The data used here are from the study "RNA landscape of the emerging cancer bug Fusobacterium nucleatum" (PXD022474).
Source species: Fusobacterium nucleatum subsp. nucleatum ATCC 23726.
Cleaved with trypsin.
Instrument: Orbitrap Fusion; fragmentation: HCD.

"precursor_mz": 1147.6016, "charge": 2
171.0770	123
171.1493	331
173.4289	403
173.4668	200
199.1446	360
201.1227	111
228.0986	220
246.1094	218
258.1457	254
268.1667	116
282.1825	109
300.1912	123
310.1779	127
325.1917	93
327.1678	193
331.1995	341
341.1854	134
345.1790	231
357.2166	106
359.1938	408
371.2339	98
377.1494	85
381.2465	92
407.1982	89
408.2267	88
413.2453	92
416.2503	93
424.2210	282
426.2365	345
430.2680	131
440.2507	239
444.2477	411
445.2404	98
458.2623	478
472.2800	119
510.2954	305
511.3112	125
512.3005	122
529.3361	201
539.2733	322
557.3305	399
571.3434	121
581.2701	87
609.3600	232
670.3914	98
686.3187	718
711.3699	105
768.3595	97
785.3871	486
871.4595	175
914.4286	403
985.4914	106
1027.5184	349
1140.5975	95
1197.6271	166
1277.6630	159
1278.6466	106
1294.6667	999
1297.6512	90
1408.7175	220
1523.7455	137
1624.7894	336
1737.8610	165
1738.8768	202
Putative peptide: VVTSGIITDNPGLLEVFDNYK (very strong, 99%)
Formula: C104H164N24O34 | Calculated monoisotopic mass: 2293.1842 Da | Intensity explained: 67% | Bonds covered: 16 of 20
What each peak is:
171.0770	123 = ?
171.1493	331 = a2
173.4289	403 = ?
173.4668	200 = ?
199.1446	360 = b2
201.1227	111 = int VT
228.0986	220 = int TSG-H2O
246.1094	218 = int TSG
258.1457	254 = int SGI
268.1667	116 = int PGL
282.1825	109 = b3-H2O
300.1912	123 = b3
310.1779	127 = y2
325.1917	93 = ?
327.1678	193 = ?
331.1995	341 = ?
341.1854	134 = ?
345.1790	231 = int VTSG
357.2166	106 = ?
359.1938	408 = int TSGI
371.2339	98 = ?
377.1494	85 = int FDN
381.2465	92 = ?
407.1982	89 = y3-NH3
408.2267	88 = ?
413.2453	92 = ?
416.2503	93 = a5
424.2210	282 = y3
426.2365	345 = b5-H2O
430.2680	131 = ?
440.2507	239 = ?
444.2477	411 = b5
445.2404	98 = ?
458.2623	478 = ?
472.2800	119 = ?
510.2954	305 = int PGLLE
511.3112	125 = ?
512.3005	122 = ?
529.3361	201 = a6
539.2733	322 = ?
557.3305	399 = b6
571.3434	121 = ?
581.2701	87 = ?
609.3600	232 = int PGLLEV
670.3914	98 = ?
686.3187	718 = y5
711.3699	105 = ?
768.3595	97 = y6-NH3
785.3871	486 = y6
871.4595	175 = ?
914.4286	403 = y7
985.4914	106 = ?
1027.5184	349 = y8
1140.5975	95 = y9
1197.6271	166 = y10
1277.6630	159 = ?
1278.6466	106 = ?
1294.6667	999 = y11
1297.6512	90 = ?
1408.7175	220 = y12
1523.7455	137 = y13
1624.7894	336 = y14
1737.8610	165 = y15
1738.8768	202 = y15 isotope